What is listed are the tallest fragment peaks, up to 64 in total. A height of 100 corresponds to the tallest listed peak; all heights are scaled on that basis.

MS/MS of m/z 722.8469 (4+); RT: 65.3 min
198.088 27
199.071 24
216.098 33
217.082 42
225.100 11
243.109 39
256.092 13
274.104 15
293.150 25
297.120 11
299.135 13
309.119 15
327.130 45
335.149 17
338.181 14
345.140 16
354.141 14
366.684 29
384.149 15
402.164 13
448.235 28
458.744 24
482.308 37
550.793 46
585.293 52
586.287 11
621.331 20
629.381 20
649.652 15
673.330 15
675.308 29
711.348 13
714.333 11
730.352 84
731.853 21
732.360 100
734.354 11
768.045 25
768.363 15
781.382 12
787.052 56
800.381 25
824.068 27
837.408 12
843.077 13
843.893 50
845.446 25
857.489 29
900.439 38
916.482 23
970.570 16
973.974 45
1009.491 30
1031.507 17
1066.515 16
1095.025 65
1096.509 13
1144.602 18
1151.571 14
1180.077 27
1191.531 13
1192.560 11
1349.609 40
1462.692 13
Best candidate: GASEGQGLGNAFLSHISAC[+57.0215]DAIFHLC[+57.0215]R [99%]
PTMs: carbamidomethylation on C19 and carbamidomethylation on C26
Calculated monoisotopic mass: 2887.3494 Da
Precursor error: +3.2 ppm
Matched intensity: 77%
Bonds covered: 22 of 26
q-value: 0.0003
Taxon: Psylliodes chrysocephalus
Observed mass: 2887.358 Da
Assigned peaks: 198.088 b3-H2O | 199.071 internal-SE-H2O | 216.098 b3 | 217.082 internal-SE | 225.100 internal-SH | 243.109 internal-GQG | 256.092 internal-SEG-H2O | 274.104 internal-SEG | 293.150 y4 2+ | 327.130 b4-H2O | 335.149 y2 | 338.181 internal-LSH | 345.140 b4 | 366.684 y5 2+ | 384.149 b5-H2O | 402.164 b5 | 448.235 y3 | 458.744 y7 2+ | 585.293 y4 | 649.652 y16 3+ | 673.330 y17 3+ | 675.308 y11 2+ | 711.348 y18 3+ | 730.352 y19 3+ | 731.853 y12 2+ | 732.360 y5 | 768.045 y20 3+ | 787.052 y21 3+ | 800.381 y13 2+ | 843.893 y14 2+ | 845.446 y6 | 900.439 y15 2+ | 916.482 y7 | 973.974 y16 2+ | 1009.491 y17 2+ | 1031.507 y8 | 1066.515 y18 2+ | 1095.025 y19 2+ | 1151.571 y20 2+ | 1180.077 y21 2+ | 1191.531 y9 | 1349.609 y11 | 1462.692 y12

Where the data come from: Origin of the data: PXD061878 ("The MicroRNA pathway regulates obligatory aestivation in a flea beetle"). The sample under study is from Psylliodes chrysocephalus. The sample: material: whole body, adult females (pool of 4). Proteolysis was carried out with trypsin. Instrument used: Q Exactive. Fragmentation used: HCD.